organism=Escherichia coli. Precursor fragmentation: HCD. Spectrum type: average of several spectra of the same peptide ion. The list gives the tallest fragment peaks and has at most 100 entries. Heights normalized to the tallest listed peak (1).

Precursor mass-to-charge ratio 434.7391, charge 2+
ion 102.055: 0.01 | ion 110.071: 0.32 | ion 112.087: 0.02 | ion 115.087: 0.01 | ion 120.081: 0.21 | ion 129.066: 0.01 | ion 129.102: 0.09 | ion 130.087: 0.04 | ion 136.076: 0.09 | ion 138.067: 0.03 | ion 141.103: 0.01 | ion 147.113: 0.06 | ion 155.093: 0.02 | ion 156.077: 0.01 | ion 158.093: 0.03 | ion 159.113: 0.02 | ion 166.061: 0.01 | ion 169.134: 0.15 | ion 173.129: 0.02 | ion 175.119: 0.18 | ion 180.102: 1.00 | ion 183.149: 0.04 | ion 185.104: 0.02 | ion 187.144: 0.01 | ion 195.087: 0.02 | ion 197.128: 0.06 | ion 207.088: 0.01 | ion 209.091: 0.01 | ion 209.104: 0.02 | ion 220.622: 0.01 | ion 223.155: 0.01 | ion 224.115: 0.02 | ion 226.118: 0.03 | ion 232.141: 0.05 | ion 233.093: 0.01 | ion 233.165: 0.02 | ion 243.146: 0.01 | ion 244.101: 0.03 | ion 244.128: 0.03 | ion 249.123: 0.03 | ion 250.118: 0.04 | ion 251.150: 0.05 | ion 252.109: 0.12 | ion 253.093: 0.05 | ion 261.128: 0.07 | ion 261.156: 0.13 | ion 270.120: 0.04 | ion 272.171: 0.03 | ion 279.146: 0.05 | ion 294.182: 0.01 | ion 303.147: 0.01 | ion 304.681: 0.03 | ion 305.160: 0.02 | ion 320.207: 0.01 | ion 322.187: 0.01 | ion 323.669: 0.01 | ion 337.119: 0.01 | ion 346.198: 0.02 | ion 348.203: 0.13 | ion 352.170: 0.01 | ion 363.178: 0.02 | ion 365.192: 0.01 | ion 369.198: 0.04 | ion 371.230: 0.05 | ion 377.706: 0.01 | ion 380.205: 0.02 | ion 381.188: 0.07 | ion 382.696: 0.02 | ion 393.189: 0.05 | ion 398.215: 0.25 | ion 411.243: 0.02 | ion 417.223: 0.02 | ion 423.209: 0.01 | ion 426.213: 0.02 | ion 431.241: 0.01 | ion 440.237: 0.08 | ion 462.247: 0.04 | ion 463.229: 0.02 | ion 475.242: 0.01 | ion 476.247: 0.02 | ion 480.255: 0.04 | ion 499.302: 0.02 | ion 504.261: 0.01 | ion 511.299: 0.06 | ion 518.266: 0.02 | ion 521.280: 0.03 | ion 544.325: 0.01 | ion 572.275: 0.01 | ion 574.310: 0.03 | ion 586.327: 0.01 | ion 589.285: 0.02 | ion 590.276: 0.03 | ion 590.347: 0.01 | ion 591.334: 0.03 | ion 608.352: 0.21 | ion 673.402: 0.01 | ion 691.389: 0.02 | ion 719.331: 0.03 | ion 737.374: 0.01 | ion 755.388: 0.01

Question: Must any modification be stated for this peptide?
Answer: Reportable modification: yes; oxidation on M2.

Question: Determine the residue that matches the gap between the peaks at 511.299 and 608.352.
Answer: They sit 97.053 apart, and that matches proline (P) (residue mass 97.053).

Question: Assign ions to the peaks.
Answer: y1 +K 147.11, y2 +N 261.16, y3 +H 398.22, y4 +L 511.30, y5 +P 608.35, y5^2 304.68, y6 +M(ox) 755.39, b2 +LM(ox) 261.13, y1-H2O 129.10, y1-NH3 130.09, y2-H2O 243.15, y2-NH3 244.13, y3-H2O 380.21, y3-NH3 381.19, y6-CH4SO 691.39, b2-CH4SO 197.13, b3-CH4SO 294.18, b5-CH4SO 544.33, int. PLH 348.20, int. LHN 365.19, int. PLHN 462.25, immonium H 110.07

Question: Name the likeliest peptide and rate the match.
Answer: {"LM(ox)PLHNK": "confident"}

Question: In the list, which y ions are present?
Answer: y1, y2, y3, y4, y5 and y6.